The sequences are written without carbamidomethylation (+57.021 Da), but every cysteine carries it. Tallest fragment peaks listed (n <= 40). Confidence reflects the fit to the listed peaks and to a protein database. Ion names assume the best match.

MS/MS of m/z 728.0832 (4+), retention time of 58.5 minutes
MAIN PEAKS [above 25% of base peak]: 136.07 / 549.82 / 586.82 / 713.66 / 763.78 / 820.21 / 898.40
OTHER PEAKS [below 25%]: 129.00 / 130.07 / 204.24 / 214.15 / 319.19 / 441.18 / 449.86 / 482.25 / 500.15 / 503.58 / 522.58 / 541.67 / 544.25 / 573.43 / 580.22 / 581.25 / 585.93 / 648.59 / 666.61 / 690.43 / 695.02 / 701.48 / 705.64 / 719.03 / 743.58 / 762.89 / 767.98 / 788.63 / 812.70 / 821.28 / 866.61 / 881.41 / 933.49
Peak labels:
m/z 204.24: y2+
m/z 319.19: y3+
m/z 690.43: y6+
m/z 713.66: y12++
m/z 762.89: y13++
m/z 820.21: y14++
m/z 898.40: y16++
m/z 933.49: y17++
m/z 580.22: b5+
m/z 881.41: b7+
m/z 441.18: b7++
m/z 586.82: b10++
m/z 544.25: y5-H2O+
m/z 136.07: immonium Y
Peptide matches:
#1 TPHDEWDYAGVNVMM[Oxidation]LSEQKDKDGK	65%
#2 TPHDEWDYAGVNVM[Oxidation]MLSEQKDKDGK	30%
The site of the modification is ambiguous.
Neutral mass: 2908.304 Da

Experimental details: Biological source: Methylorubrum extorquens PA1. Experimental condition: strain: PA1; material: bacterial cells. The proteins were cleaved with trypsin. Data were collected with HCD fragmentation on Orbitrap Fusion. Fragment m/z values are accurate only to about 0.5.